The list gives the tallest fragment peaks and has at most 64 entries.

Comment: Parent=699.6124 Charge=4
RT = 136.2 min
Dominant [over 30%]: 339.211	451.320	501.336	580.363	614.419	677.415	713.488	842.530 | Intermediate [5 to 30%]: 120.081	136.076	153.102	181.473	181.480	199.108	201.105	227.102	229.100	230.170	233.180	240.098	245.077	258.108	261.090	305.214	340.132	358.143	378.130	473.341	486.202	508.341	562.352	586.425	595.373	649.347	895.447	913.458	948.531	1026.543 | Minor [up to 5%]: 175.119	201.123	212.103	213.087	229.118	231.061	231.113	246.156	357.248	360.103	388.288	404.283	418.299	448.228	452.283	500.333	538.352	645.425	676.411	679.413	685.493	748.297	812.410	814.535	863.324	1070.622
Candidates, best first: {"[+304.2071]-PVIVEPMEQFDDEDGLPEK[+304.2071]": "90%"}
Chemical formula: C112[13C]14H197N23[15N]4O41S | Theoretical neutral mass: 2794.4232 Da
Peak identities:
ion	m/z
immonium F	120.081
int. EP-CO	199.108
int. PM-CO	201.105
int. VE-CO	201.123
int. EP	227.102
int. PM	229.100
int. VE	229.118
int. DD	231.061
int. EQ-H2O	240.098
int. DE	245.077
int. EQ	258.108
int. ME	261.090
tag ion	305.214
y3++	339.211
int. EPM-H2O	340.132
int. EPM	358.143
int. DDE	360.103
int. FDD	378.130
y1	451.320
a2	473.341
int. PMEQ	486.202
b2	501.336
y2-H2O	562.352
y2	580.363
a3	586.425
b3	614.419
y3	677.415
a4	685.493
b4	713.488
int. PMEQFD	748.297
a5	814.535
b5	842.530
b7	1070.622

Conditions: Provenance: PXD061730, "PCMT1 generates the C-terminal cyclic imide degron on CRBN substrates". Species listed for the study: Homo sapiens and Mus musculus. Sample details: run type: fraction series; material: hippocampus; tmt channels: wild type and Crbn knockout mice (4 each); fraction: 14. Proteolytic enzyme: trypsin. Mass spectrometer Orbitrap Eclipse, fragmentation HCD.